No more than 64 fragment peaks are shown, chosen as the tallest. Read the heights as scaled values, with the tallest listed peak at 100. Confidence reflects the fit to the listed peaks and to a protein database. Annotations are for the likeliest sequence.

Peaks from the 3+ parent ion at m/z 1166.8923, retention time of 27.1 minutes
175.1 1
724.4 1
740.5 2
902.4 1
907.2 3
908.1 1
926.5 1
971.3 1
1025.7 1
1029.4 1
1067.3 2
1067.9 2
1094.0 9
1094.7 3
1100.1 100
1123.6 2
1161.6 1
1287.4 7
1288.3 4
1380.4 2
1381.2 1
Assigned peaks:
907.2  y16(2+)
926.5  b8
1094.0  y28-H2O(3+) or y28-NH3(3+)
1094.7  y10-H2O
1100.1  y19(2+)
1287.4  y22(2+)
1380.4  y23(2+)
First choice: MAPPQSQWPNYEEKPHVHTESNHSSIAIQR
Conf.: 60%
Next best: none
Measured neutral mass: 3497.655 Da

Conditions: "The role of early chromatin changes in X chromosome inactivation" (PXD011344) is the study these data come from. The sample is from Mus musculus. Sample conditions: strain: TX1072 female embryonic stem cell line or derived clone; material: embryonic stem cell nuclear extract; extract: anti-FLAG immunoprecipitation, on-bead digest. The proteins had been digested by trypsin. The instrument in this experiment was Orbitrap Fusion; ions were fragmented by HCD. The fragment scans are low resolution (about ±0.5 m/z).